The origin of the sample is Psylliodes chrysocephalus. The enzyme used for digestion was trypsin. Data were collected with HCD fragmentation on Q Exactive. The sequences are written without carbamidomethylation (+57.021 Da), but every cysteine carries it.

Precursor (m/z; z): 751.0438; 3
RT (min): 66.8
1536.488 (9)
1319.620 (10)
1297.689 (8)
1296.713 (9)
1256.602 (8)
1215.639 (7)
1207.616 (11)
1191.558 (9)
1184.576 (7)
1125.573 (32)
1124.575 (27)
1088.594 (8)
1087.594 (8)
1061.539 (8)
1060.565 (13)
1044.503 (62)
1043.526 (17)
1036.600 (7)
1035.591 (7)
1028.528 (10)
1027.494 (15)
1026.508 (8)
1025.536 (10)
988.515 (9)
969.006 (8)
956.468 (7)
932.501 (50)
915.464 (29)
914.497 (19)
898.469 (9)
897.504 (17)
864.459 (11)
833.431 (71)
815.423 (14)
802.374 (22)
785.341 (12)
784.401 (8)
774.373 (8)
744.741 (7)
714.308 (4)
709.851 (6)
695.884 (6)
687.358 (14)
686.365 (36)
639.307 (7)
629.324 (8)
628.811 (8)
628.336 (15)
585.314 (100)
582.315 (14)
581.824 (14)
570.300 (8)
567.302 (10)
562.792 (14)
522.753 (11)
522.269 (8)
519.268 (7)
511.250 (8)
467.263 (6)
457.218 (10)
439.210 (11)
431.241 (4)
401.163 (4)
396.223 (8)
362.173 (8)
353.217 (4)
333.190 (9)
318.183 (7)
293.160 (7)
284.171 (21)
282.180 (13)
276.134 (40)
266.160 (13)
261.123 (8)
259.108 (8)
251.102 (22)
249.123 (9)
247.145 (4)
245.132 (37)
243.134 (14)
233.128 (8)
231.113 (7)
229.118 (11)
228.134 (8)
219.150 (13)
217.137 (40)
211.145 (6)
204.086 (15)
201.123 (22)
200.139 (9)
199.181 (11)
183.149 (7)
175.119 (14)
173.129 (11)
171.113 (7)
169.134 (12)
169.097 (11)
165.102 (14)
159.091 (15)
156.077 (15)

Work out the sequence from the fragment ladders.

The 3+ precursor ion, m/z 751.0438, has neutral mass 2250.110 Da.

y fragments, read from the C-terminus, starting with one water and one proton (19.018):
y2 284.171: +265.153 = a gap that could be H + K
y3 431.241: +147.070 = F
y5 585.314: +154.073 = a gap that could be G + P
y6 686.365: +101.051 = T
y7 833.431: +147.066 = F
y8 932.501: +99.070 = V
y9 1060.565: +128.064 = Q
y10 1207.616: +147.051 = F
Final y -> MH+: 1043.50 = a stretch that the mass alone does not identify

Start at 1.007 (a proton) and follow the b series from the N-terminus:
b2 169.097: +168.090 = a gap that could be A + P
b3 282.180: +113.083 = L/I
b4 353.217: +71.037 = A
b5 467.263: +114.046 = N
b7 639.307: +172.044 = a gap that could be D + G
b8 802.374: +163.067 = Y
b9 915.464: +113.090 = L/I
b10 1044.503: +129.039 = E
b11 1191.558: +147.055 = F
b12 1319.620: +128.062 = Q

Sequence with mass gaps: [168.090 Da]LAN[172.044 Da]YLEFQVFT[154.073 Da]F[265.153 Da]. Mass does not tell L from I, so L stands for either.

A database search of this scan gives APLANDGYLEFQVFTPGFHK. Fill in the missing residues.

168.090 = AP (calculated 168.090)
172.044 = DG (calculated 172.048)
154.073 = PG (calculated 154.074)
265.153 = HK (calculated 265.154)
Its calculated mass is 2250.111 Da, and the precursor gives 2250.110.

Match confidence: very strong
Interpreted peaks: y2 = 284.17, y3 = 431.24, y5 = 585.31, y5²⁺ = 293.16, y6 = 686.37, y7 = 833.43, y8 = 932.50, y9 = 1060.57, y10 = 1207.62, b2 = 169.10, b3 = 282.18, b4 = 353.22, b5 = 467.26, b7 = 639.31, b8 = 802.37, b9 = 915.46, b10 = 1044.50, b11 = 1191.56, b12 = 1319.62, y2-H2O = 266.16, y7-H2O = 815.42, y8-H2O = 914.50, y9-NH3 = 1043.53, y9-NH3²⁺ = 522.27, b8-NH3 = 785.34, b10-H2O = 1026.51, a8 = 774.37, int(PLAN) = 396.22, int(PGFH) = 439.21, int(PLAND) = 511.25